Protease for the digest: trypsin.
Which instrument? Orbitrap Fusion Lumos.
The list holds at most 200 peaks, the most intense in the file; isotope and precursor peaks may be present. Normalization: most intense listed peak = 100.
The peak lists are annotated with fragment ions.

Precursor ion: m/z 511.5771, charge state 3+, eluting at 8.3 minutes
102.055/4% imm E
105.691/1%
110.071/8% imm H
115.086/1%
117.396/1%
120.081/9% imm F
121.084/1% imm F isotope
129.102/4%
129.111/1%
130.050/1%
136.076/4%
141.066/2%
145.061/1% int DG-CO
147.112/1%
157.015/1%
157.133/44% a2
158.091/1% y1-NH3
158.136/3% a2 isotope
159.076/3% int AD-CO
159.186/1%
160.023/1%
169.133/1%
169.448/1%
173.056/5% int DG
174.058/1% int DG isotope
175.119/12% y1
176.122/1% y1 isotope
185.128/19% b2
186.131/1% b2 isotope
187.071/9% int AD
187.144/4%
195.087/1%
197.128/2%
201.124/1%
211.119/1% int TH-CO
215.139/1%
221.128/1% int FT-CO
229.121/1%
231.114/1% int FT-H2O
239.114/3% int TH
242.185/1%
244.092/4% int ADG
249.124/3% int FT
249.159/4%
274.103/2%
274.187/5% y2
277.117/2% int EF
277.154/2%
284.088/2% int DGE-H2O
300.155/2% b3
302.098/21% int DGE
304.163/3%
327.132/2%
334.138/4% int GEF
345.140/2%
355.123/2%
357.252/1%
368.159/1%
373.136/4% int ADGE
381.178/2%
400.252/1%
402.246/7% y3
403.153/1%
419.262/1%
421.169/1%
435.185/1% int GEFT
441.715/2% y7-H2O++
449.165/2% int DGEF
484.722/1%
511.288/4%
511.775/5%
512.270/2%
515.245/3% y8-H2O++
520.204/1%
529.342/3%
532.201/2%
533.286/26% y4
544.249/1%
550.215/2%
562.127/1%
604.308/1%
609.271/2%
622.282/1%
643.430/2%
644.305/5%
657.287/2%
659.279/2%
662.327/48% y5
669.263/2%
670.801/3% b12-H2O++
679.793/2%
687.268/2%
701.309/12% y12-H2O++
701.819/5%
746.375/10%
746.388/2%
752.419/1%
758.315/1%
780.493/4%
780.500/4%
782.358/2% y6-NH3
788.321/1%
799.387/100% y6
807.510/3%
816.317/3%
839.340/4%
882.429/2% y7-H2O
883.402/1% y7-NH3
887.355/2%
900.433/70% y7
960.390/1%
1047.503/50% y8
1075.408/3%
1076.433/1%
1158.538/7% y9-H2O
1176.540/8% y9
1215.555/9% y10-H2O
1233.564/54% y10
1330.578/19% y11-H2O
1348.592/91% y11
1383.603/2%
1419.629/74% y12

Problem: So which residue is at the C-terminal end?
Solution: It is arginine (R).

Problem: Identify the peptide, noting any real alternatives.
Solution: LADGEFTHEMQVR [99%]